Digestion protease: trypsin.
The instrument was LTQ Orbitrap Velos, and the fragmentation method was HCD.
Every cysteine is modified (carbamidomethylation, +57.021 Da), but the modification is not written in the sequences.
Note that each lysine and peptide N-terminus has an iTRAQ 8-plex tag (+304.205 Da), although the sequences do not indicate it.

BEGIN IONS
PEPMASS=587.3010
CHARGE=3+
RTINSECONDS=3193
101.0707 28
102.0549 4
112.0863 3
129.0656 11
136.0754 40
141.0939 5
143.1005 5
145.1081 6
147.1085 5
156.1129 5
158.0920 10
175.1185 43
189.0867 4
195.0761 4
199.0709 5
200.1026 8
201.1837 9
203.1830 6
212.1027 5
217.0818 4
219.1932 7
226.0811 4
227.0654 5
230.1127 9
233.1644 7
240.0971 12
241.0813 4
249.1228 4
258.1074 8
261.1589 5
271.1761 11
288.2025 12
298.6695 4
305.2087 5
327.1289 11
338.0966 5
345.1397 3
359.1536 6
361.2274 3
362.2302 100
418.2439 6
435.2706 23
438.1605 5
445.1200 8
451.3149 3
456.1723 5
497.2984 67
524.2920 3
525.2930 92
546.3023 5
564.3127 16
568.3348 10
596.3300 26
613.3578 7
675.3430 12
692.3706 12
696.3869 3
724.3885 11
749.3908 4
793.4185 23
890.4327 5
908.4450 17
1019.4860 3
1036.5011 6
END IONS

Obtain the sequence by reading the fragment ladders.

A neutral mass of 1758.881 Da follows from the precursor at m/z 587.3010 with charge 3+.

y ladder, starting at 19.018 for water plus a proton, read from the C-terminus:
y1 175.1185: +156.1007 = R
y2 288.2025: +113.0840 = L/I
y3 435.2706: +147.0681 = F
y4 564.3127: +129.0421 = E
y5 692.3706: +128.0579 = Q
y6 793.4185: +101.0479 = T
y7 908.4450: +115.0265 = D
y8 1036.5011: +128.0561 = Q
Last y ion to MH+: 723.39 = a stretch of undetermined residues

b ladder from the N-terminus, baseline proton = 1.007:
b1 362.2302: +361.2229 = G with the terminal +304.21
b2 525.2930: +163.0628 = Y
b3 596.3300: +71.0370 = A
b4 724.3885: +128.0585 = Q

Match = GYAQQDTQEFLR, mass (calc.) = 1758.884 Da. Note that the steps do not separate L from I.

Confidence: 99%
Fragment matches: [(101.07, "imm Q"), (102.05, "imm E"), (112.09, "imm R-NH3"), (136.08, "imm Y"), (158.09, "y1-NH3"), (175.12, "y1"), (189.09, "internal DT-CO"), (199.07, "internal DT-H2O"), (200.10, "internal AQ"), (212.10, "internal TQ-H2O"), (217.08, "internal DT"), (230.11, "internal TQ"), (233.16, "internal FL-CO"), (240.10, "internal QE-H2O"), (258.11, "internal QE"), (261.16, "internal FL"), (271.18, "y2-NH3"), (288.20, "y2"), (305.21, "cleaved tag"), (327.13, "internal QDT-H2O"), (345.14, "internal QDT"), (359.15, "internal TQE"), (362.23, "b1"), (418.24, "y3-NH3"), (435.27, "y3"), (497.30, "a2"), (525.29, "b2"), (546.30, "y4-H2O"), (564.31, "y4"), (568.33, "a3"), (596.33, "b3"), (675.34, "y5-NH3"), (692.37, "y5"), (696.39, "a4"), (724.39, "b4"), (793.42, "y6"), (890.43, "y7-H2O"), (908.45, "y7"), (1019.49, "y8-NH3"), (1036.50, "y8")]